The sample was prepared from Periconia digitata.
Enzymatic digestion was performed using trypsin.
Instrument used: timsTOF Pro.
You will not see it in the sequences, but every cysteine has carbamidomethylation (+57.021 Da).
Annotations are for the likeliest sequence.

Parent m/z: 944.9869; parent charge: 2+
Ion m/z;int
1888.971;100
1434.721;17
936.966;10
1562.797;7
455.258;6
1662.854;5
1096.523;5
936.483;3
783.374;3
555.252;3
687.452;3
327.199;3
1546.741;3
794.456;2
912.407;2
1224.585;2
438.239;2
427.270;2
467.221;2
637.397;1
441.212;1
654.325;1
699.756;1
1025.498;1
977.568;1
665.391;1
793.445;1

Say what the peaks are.
441.212  y3+
555.252  y4+
654.325  y5+
783.374  y6+
912.407  y7+
1025.498  y8+
1096.523  y9+
1224.585  y10+
1434.721  y12+
1562.797  y13+
327.199  b3+
455.258  b4+
665.391  b6+
793.445  b7+
977.568  b9+
438.239  b4-NH3+
637.397  a6+
936.483  parent-NH3++
1888.971  parent+

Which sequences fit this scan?
LNVQPIQAIEEVNM(+15.99)FK - firm, 99%

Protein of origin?
Nascent polypeptide-associated complex subunit beta (PDIGIT_LOCUS12400, A0A9W4UM73), residues 73 to 88.

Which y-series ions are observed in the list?
y3, y4, y5, y6, y7, y8, y9, y10, y12 and y13.

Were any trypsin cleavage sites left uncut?
Missed sites: 0.

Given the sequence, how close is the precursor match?
theoretical_mz=944.9955; error=-9.1 ppm.